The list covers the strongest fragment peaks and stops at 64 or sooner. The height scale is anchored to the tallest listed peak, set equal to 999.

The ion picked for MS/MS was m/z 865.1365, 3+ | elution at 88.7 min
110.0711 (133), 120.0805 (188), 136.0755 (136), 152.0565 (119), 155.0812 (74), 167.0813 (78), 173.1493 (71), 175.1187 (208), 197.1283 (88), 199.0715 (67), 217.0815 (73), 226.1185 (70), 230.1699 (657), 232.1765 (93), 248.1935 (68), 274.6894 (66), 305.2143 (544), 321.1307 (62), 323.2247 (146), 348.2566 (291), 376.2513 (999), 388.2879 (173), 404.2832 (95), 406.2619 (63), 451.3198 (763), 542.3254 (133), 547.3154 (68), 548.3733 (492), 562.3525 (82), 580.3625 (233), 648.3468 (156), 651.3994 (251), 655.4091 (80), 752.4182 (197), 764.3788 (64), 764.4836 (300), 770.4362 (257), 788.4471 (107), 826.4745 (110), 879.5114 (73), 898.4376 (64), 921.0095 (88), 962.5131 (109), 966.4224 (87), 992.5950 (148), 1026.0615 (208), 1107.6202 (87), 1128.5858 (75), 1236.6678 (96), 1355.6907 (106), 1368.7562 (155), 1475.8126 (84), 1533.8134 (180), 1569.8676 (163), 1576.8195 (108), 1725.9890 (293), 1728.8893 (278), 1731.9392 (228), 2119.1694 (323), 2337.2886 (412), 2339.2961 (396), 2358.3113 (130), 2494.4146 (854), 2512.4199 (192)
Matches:
- (tmtpro)-APS(ph)IDGK(tmtpro)EDLDLAEK(tmtpro) 99%
Theoretical neutral mass: 2592.3870 Da
Precursor mass error: +0.3 ppm
Intensity explained: 41%
Bond coverage: 11 of 14
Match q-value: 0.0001
From protein: Bromodomain-containing protein 8 (Brd8, Q8R3B7)
Protein's organism: Mus musculus
Observed mass: 2592.388 Da
Peak assignments:
m/z 451.3198: y1+
m/z 580.3625: y2+
m/z 651.3994: y3+
m/z 764.4836: y4+
m/z 879.5114: y5+
m/z 992.5950: y6+
m/z 1107.6202: y7+
m/z 1236.6678: y8+
m/z 1725.9890: y10+
m/z 921.0095: y11++
m/z 376.2513: b1+
m/z 562.3525: y2-H2O+
m/z 826.4745: y9-NH3++
m/z 542.3254: b3-H3PO4+
m/z 655.4091: b4-H3PO4+
m/z 770.4362: b5-H3PO4+
m/z 752.4182: b9-H3PO4++
m/z 1731.9392: b11-H3PO4+
m/z 348.2566: a1+
m/z 305.2143: whole tag

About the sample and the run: Biological source: Mus musculus. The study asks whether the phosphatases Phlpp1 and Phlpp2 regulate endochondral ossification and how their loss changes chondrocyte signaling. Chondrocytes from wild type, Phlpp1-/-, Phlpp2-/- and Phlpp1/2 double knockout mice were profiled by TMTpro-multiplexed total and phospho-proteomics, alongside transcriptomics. Sample conditions: material: chondrocytes; extract: phosphopeptide enriched (Fe-NTA); fraction: 05. Protease for the digest: trypsin. The instrument was Orbitrap Fusion Lumos.